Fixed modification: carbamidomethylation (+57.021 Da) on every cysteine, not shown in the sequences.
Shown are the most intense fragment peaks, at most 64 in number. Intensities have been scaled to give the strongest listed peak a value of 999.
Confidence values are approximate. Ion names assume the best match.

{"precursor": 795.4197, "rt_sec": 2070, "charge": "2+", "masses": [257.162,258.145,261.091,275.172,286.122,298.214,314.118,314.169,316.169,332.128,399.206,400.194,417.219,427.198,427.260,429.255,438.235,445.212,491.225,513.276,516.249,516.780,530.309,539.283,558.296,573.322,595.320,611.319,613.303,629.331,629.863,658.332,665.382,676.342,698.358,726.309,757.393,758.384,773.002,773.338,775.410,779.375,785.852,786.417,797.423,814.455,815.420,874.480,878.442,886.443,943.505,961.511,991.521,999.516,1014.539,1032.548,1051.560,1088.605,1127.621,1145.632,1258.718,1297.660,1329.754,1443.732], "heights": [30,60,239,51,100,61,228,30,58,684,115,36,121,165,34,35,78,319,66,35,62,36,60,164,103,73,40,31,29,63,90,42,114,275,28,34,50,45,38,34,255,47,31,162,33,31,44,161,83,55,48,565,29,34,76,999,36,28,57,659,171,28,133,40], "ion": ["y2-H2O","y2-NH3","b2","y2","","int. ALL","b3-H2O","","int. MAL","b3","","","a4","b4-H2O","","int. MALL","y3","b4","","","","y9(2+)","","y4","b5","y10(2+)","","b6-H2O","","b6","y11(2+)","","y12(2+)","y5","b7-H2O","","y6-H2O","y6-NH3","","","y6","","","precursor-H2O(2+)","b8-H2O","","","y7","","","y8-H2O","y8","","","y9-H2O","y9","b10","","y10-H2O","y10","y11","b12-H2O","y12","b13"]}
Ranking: {"EMALLASVVHTYQK": "99%"}
PTMs: none; Chemical formula: C71H116N18O21S; Monoisotopic mass: 1588.8283 Da; Intensity explained: 85%; Bonds covered: 12 of 13; Protein match: Propionyl-CoA carboxylase, alpha subunit (pccA, Q1DDA2); Location: 459-472; Taxon: Myxococcus xanthus; Precursor neutral mass: 1588.825 Da; Cleavage: one end was not made by the enzyme

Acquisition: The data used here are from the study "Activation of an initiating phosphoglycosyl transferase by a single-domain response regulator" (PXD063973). Organism(s): Myxococcus xanthus DK 1622. Experimental condition: strain: DK1622 background; material: cells. Peptides were produced with trypsin as the protease. Data were collected with HCD fragmentation on Orbitrap Exploris 480.